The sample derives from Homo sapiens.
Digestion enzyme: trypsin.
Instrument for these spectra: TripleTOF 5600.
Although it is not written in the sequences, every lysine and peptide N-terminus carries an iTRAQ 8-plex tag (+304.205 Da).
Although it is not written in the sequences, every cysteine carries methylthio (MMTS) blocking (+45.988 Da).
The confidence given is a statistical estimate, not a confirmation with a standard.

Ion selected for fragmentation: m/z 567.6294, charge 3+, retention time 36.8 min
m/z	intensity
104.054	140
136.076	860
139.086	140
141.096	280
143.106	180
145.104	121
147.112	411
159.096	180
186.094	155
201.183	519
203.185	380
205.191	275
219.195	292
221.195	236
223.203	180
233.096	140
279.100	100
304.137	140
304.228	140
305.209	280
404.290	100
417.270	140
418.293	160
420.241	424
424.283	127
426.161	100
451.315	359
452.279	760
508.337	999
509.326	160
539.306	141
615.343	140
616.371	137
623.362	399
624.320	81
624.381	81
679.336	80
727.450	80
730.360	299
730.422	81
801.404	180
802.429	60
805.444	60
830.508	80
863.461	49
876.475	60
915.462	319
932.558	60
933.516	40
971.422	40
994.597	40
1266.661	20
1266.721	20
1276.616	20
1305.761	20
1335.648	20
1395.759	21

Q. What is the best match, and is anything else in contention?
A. FYDANYDGK (0.99)

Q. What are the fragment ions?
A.
136.076 → imm. Y
305.209 → whole tag
424.283 → a1+
451.315 → y1+
452.279 → b1+
508.337 → y2+
615.343 → b2+
623.362 → y3+
730.360 → b3+
801.404 → b4+